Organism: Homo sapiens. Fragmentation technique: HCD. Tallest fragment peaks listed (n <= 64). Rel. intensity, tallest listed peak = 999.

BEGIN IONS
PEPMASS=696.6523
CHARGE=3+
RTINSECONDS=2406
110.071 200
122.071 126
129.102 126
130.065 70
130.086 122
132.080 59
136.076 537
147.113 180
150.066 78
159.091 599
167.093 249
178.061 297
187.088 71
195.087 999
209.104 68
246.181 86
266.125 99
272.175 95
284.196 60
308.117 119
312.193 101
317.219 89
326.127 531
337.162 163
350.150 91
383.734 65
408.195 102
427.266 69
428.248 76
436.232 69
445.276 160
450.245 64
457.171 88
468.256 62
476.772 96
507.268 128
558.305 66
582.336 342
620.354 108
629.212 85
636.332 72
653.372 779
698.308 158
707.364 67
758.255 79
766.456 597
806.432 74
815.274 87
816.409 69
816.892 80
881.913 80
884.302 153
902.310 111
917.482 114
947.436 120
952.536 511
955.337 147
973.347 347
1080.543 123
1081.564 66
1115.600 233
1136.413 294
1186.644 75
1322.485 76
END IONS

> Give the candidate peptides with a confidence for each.
GHMMGDEGSAYWIAHQAVK (very high)

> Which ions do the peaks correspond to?
110.071 imm(H); 129.102 y1-H2O; 130.086 y1-NH3; 136.076 imm(Y); 147.113 y1; 159.091 imm(W); 167.093 a2; 195.087 b2; 209.104 int. AH; 246.181 y2; 266.125 int. HQ; 308.117 b3-H2O; 317.219 y3; 326.127 b3; 337.162 int. AHQ; 350.150 int. YW; 383.734 y7++; 427.266 y4-H2O; 428.248 y4-NH3; 436.232 int. HQAV; 445.276 y4; 450.245 int. IAHQ; 457.171 b4; 468.256 y8-NH3++; 476.772 y8++; 558.305 y9++; 582.336 y5; 629.212 b6; 653.372 y6; 758.255 b7; 766.456 y7; 815.274 b8; 881.913 y16++; 884.302 b9-H2O; 902.310 b9; 947.436 y17++; 952.536 y8; 955.337 b10-H2O; 973.347 b10; 1115.600 y9; 1136.413 b11; 1186.644 y10; 1322.485 b12

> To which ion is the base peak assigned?
The peak at m/z 195.087 comes from b2, that is, the first 2 residues (GH), charge 1+.

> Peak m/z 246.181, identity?
The peak at m/z 246.181 is the ion y2, which here means the last 2 residues (VK), charge 1+.

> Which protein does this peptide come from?
N-acetyl-D-glucosamine kinase (NAGK, Q9UJ70), residues 147 to 165.